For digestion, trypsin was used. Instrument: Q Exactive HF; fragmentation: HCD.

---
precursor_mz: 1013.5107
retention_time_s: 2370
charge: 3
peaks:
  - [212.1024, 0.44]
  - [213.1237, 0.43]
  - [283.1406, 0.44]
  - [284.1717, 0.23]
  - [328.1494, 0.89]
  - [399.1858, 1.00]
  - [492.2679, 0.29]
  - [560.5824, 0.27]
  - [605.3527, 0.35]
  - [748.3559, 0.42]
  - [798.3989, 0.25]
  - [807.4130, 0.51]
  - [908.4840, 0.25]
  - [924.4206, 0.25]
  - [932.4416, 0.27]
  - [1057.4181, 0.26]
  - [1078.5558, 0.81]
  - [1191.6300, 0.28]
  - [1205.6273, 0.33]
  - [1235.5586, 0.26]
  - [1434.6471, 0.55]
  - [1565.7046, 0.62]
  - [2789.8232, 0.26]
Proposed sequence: (ac)-VADALTNAVAHVDDMPNALSALSDLHAHK, less likely
Measured neutral mass: 3037.510 Da
Peaks accounted for: internal PN = 212.1024 | b2 = 213.1237 | internal PNA = 283.1406 | y2 = 284.1717 | b3 = 328.1494 | b4 = 399.1858 | y4 = 492.2679 | y5 = 605.3527 | b8 = 798.3989 | y7 = 807.4130 | b18²⁺ = 924.4206 | y10 = 1078.5558 | y11 = 1191.6300 | b15 = 1565.7046